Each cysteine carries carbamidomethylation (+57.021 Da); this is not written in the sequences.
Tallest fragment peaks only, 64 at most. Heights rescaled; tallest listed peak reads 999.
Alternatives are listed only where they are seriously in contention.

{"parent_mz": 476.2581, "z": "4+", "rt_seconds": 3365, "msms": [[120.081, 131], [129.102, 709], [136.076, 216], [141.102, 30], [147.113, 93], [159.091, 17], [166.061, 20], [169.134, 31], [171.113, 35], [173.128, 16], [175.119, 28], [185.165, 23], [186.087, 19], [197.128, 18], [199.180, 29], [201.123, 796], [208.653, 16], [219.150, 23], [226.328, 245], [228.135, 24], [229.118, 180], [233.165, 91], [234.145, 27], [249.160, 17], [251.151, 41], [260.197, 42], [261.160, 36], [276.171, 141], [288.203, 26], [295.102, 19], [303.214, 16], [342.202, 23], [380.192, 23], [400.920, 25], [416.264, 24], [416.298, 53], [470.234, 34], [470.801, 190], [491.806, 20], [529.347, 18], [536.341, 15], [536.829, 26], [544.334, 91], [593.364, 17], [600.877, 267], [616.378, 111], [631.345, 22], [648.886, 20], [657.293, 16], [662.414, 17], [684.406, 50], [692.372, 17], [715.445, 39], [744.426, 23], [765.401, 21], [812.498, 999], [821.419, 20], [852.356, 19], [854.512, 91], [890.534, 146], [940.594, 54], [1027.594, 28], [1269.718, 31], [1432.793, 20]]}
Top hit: LGGQNYELHPEKYILK
Estimated confidence: highly likely
Formula: C88H136N22O25
Backbone bonds with an ion: 9 of 15
From protein: Cathepsin D (Ctsd, P24268)
Taxon: Rattus norvegicus
Measured neutral mass: 1901.003 Da
Order not shown by the fragments: L1-G2, Q4-N5, E7-L8, P10-K12, Y13-I14
Annotation:
m/z 129.10: y1-18
m/z 136.08: imm(Y)
m/z 147.11: y1
m/z 171.11: b2
m/z 228.14: b3
m/z 260.20: y2
m/z 470.23: b5
m/z 536.34: y4
m/z 765.40: y12-17^2
m/z 890.53: y7
m/z 1027.59: y8
m/z 1269.72: y10
m/z 1432.79: y11
Another precursor seems to contribute: DLLFKPVAELRK (3+), giving b2 229.12, y2 303.21, b3 342.20, y3 416.30, y5 616.38, y6 715.45, y7 812.50, y8 940.59

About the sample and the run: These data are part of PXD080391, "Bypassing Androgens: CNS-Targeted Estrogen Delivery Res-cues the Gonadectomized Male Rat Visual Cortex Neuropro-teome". The sample was sourced from Rattus norvegicus. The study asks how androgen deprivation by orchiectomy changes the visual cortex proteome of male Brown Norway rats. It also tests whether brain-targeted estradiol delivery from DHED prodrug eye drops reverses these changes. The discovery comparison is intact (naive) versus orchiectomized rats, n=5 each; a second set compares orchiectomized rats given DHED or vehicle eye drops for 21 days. Proteolysis: trypsin. For these measurements the instrument was Orbitrap Exploris 480.